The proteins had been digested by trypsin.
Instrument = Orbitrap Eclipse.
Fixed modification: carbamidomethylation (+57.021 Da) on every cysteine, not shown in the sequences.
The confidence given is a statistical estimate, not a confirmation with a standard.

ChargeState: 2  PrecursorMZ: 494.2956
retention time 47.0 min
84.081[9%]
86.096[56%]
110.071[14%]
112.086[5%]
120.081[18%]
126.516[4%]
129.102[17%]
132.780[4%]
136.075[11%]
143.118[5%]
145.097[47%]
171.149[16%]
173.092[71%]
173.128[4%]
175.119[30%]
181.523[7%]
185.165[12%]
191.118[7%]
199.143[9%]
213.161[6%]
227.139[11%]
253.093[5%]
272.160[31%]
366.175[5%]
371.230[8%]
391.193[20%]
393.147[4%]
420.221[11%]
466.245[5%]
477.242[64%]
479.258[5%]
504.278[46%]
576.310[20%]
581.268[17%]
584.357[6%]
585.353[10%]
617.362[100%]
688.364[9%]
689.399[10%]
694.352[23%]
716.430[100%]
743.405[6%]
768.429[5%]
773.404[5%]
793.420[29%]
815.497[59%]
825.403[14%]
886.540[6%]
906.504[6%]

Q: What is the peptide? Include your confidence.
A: TAVVLLSER
How sure: 99%

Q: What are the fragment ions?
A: 86.096 [Imm-L/I], 112.086 [Imm-R-NH3], 145.097 [a2], 171.149 [int. VV-CO], 173.092 [b2], 175.119 [y1], 185.165 [int. VL-CO], 199.143 [int. VV], 213.161 [int. VL], 272.160 [b3], 371.230 [b4], 391.193 [y3], 504.278 [y4], 617.362 [y5], 716.430 [y6], 815.497 [y7], 886.540 [y8]

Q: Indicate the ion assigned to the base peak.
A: The identity of the m/z 716.430 peak is y6: the last 6 residues (VLLSER), charge 1+.

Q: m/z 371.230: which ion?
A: Ion: b4. m/z: 371.230. Corresponds to the first 4 residues (TAVV), charge 1+.